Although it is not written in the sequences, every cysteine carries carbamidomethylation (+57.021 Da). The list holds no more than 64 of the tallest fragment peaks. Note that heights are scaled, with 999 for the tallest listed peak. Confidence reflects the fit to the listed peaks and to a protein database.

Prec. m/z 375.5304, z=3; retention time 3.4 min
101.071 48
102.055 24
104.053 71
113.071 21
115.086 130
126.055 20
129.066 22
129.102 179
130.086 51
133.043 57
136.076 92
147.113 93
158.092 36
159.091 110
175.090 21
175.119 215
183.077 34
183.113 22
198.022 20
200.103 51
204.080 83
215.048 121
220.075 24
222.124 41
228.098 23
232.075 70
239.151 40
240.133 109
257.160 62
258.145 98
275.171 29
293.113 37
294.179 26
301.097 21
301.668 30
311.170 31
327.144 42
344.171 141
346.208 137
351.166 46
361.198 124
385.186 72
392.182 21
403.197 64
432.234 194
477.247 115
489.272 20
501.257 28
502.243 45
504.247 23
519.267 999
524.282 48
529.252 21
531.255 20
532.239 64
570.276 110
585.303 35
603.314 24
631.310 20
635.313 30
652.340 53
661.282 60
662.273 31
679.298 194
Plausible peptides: {"QKYEVMAQK": "99%"}
PTMs: none; Formula: C49H81N13O15S; Theoretical neutral mass: 1123.5696 Da; Explained intensity: 27%; Bonds covered: 5 of 8; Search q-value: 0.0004; Stretches of unproven order: Q1-K2, Y3-V5
Peak identities:
m/z 101.071: a1
m/z 102.055: immonium E
m/z 104.053: immonium M
m/z 129.102: y1-H2O
m/z 130.086: y1-NH3
m/z 136.076: immonium Y
m/z 147.113: y1
m/z 239.151: b2-H2O
m/z 240.133: b2-NH3
m/z 257.160: b2
m/z 258.145: y2-NH3
m/z 275.171: y2
m/z 346.208: y3
m/z 392.182: YEV internal
m/z 403.197: b3-NH3
m/z 477.247: y4
m/z 531.255: b4-H2O
m/z 532.239: b4-NH3
m/z 631.310: b5-NH3

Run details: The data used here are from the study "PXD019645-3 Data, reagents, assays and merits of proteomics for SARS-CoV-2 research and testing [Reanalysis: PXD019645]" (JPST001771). Recorded for this sample: material: cells. Proteins were subjected to digestion with trypsin. Instrument for these spectra: Orbitrap Fusion Lumos.